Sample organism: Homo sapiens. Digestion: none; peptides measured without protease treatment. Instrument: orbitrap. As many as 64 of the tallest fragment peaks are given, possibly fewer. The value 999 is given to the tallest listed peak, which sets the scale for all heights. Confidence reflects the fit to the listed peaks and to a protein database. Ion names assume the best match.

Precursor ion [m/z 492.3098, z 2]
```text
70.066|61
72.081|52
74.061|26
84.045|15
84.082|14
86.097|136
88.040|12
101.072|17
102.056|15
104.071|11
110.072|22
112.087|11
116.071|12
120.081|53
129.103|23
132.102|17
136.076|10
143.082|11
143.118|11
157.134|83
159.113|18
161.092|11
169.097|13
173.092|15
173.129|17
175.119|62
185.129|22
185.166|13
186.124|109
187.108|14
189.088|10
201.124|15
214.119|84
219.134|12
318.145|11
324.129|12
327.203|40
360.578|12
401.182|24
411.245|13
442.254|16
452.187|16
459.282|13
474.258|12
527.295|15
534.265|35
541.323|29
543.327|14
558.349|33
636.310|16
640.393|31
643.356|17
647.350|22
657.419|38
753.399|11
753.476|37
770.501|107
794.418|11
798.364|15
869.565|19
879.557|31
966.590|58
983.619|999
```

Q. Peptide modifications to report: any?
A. No, none.

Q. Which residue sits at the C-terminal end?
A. Arginine, symbol R.

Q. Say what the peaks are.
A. 175.119 [y1], 459.282 [y4], 558.349 [y5], 657.419 [y6], 770.501 [y7], 869.565 [y8], 214.119 [b2], 327.203 [b3], 442.254 [y4-NH3], 541.323 [y5-NH3], 640.393 [y6-NH3], 753.476 [y7-NH3], 186.124 [a2], 983.619 [precursor], 72.081 [imm. V], 86.097 [imm. L/I], 112.087 [imm. R-NH3]

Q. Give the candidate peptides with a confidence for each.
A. NVLVVGRAR (0.99)